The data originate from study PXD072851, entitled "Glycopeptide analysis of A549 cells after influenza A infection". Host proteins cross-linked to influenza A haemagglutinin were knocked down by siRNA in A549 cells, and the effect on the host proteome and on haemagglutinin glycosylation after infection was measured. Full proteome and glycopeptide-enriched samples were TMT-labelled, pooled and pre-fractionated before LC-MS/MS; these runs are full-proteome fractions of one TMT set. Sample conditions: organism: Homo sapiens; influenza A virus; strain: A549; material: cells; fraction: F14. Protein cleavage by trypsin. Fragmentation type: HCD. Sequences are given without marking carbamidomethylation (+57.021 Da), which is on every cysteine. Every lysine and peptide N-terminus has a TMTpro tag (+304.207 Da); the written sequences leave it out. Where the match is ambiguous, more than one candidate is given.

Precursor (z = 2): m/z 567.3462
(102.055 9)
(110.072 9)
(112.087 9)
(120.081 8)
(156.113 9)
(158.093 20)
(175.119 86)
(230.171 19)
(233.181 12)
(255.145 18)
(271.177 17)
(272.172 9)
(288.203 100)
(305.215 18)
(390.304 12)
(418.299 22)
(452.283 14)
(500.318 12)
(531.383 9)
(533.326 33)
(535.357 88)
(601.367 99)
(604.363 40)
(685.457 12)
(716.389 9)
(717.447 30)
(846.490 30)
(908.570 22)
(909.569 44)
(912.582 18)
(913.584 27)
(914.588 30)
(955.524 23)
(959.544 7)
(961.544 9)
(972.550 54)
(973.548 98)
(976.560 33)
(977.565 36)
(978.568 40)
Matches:
1. LDALELR | 0.99
Theoretical neutral mass: 1132.6777 Da
Mass error: +0.2 ppm
Explained intensity: 45%
Backbone bonds with an ion: 6 of 6
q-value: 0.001
Taxon: Homo sapiens
Neutral mass: 1132.678 Da
Order taken from the database: none
Interpreted peaks: {"y2": 288.203, "y5": 601.367, "y1": 175.119, "b3": 604.363, "b2": 533.326, "b5": 846.490, "b4": 717.447, "b1": 418.299, "y1-NH3": 158.093, "tag ion": 305.215, "y2-NH3": 271.177, "a1": 390.304, "imm R-NH3": 112.087, "y6": 716.389, "imm E": 102.055}